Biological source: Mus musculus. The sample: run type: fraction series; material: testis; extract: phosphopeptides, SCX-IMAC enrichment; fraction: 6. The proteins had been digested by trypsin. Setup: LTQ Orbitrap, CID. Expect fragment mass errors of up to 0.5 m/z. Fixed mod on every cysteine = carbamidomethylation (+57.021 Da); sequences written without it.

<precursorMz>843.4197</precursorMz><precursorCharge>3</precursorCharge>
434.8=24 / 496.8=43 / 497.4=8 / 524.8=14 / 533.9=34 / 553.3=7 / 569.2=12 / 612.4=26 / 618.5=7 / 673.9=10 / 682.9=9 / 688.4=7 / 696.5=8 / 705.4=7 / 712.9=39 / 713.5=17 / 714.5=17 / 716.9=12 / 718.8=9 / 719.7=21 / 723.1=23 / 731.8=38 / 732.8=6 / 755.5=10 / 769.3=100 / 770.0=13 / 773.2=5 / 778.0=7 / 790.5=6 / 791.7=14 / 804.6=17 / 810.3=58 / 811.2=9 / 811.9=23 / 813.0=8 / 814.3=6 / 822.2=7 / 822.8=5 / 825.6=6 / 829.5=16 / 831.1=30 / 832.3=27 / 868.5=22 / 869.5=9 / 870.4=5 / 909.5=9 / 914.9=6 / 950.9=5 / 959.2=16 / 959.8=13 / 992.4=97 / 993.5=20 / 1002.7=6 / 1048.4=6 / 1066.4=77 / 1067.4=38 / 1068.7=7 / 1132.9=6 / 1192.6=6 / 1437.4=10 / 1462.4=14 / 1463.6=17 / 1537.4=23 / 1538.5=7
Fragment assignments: y8 868.5; y8^2 434.8; y10 +PT 1066.4; y10^2 533.9; y16^2 790.5; y21^3 712.9; b13^2 696.5; b14^2 +A 731.8; b16^2 +PT 831.1; y10-H2O 1048.4; b14-H3PO4^2 682.9; b14-H2O^2 723.1; y8+i 869.5; y10+i 1067.4
Possible peptides:
  S(ph)PQKLTTLANGEAAPTPPPDSEVK (0.80)
  none of these (0.20)
Measured neutral mass: 2527.237 Da